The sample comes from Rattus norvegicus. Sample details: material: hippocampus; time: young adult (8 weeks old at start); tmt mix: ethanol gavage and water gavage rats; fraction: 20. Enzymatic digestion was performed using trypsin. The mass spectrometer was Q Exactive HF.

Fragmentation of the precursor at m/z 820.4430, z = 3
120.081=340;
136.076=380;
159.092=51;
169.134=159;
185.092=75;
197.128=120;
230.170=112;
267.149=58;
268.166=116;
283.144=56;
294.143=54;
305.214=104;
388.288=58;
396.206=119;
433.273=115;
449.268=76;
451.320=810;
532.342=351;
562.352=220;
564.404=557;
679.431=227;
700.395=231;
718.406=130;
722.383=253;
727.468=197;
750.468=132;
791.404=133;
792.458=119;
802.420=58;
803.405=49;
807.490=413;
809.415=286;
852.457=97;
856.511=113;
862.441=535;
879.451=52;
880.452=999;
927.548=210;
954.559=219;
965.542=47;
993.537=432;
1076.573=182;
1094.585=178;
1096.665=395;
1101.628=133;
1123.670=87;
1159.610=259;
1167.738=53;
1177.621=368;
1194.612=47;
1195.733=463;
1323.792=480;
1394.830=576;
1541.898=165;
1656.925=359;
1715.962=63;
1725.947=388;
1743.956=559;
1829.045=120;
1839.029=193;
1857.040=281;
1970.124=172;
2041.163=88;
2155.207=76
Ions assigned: immonium F = 120.081 | immonium Y = 136.076 | whole tag = 305.214 | b2 = 449.268 | y1 = 451.320 | b3 = 562.352 | y2 = 564.404 | y3 = 679.431 | b4 = 722.383 | y4 = 750.468 | b5-H2O = 791.404 | y5 = 807.490 | b5 = 809.415 | a6 = 852.457 | b6-H2O = 862.441 | b6 = 880.452 | y6 = 954.559 | a7 = 965.542 | b7 = 993.537 | b8-H2O = 1076.573 | b8 = 1094.585 | y7 = 1101.628 | b9-H2O = 1177.621
Peptide: [+304.2071]-SGLC[+57.0215]SALTTYFFGADLK[+304.2071]
Confidence in the match: high
Elemental formula: C100[13C]14H177N21[15N]4O32S; Calculated monoisotopic mass: 2458.3063 Da; Precursor mass error: +0.3 ppm; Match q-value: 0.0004; Residues whose order the peaks leave open: S1-G2, T9-Y10